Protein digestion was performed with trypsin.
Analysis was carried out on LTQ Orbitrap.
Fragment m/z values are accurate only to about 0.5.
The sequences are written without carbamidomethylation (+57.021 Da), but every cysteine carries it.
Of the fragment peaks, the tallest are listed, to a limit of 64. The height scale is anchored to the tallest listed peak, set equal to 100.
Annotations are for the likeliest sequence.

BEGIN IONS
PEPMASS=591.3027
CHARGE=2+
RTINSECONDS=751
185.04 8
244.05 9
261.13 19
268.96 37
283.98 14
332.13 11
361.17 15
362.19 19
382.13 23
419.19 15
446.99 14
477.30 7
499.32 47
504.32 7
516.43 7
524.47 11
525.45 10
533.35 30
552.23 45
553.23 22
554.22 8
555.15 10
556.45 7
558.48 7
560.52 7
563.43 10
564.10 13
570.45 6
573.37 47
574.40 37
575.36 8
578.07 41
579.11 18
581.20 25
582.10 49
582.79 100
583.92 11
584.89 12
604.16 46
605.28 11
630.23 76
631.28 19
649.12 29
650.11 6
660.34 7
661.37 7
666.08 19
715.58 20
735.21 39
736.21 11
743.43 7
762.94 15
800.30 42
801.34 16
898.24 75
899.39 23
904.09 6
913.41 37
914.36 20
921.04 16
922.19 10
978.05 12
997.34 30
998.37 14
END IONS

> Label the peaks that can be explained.
185.04 b2; 244.05 y3-NH3; 261.13 y3; 283.98 b3; 332.13 y4; 419.19 y5; 446.99 b4; 499.32 y10++; 533.35 y6; 578.07 b5; 579.11 b5 isotope; 582.10 p-H2O++; 604.16 y7; 605.28 y7 isotope; 649.12 b6; 650.11 b6 isotope; 735.21 y8; 736.21 y8 isotope; 898.24 y9; 899.39 y9 isotope; 997.34 y10; 998.37 y10 isotope

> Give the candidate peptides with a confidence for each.
AIVYMANSAGGK
How sure: 99%
Lower-ranked matches: none in contention

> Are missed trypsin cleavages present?
There are none.

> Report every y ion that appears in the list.
y3, y4, y5, y6, y7, y8, y9 and y10.